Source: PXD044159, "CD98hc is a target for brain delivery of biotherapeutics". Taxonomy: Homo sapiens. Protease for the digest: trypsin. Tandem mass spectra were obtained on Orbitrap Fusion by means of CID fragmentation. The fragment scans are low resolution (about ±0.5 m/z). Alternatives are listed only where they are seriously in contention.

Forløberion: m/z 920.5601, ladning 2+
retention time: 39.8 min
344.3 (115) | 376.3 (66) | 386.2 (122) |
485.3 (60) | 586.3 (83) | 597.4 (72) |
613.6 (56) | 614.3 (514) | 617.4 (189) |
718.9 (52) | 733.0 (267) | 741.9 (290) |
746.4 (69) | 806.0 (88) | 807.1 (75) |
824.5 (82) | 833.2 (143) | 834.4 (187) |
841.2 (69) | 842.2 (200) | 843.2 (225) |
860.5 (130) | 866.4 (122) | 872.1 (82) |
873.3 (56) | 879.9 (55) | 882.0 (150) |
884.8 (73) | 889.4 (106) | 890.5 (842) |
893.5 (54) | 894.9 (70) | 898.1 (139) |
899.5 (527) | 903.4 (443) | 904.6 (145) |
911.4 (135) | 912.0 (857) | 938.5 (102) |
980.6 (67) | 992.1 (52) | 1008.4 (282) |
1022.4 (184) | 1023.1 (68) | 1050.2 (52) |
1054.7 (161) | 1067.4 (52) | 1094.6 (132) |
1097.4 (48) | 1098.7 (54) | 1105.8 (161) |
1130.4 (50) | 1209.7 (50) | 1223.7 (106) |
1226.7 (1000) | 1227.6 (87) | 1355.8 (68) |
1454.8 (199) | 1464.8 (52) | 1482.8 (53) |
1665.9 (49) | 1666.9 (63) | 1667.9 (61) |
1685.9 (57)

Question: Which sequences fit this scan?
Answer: [TMT6plex]-RVEPLRNELQK[TMT6plex]
Conf.: very strong
Other candidates: none in contention

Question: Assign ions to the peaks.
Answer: y8 (1226.7) | prec-H2O^2 (912.0) | b3 (614.3) | b10^2 (733.0) | y10 (1454.8) | y3 (617.4) | b7 (1094.6) | y5 (860.5) | b1 (386.2) | b8 (1223.7) | y8 M+1 (1227.6) | a3 (586.3) | b5 (824.5) | b3-NH3 (597.4) | y4 (746.4) | y9 (1355.8) | b6 (980.6) | y1 (376.3) | b2 (485.3) | y10-H2O^2 (718.9) | b10 (1464.8) | y8-NH3 (1209.7)

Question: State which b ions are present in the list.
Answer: b1, b2, b3, b5, b6, b7, b8 and b10.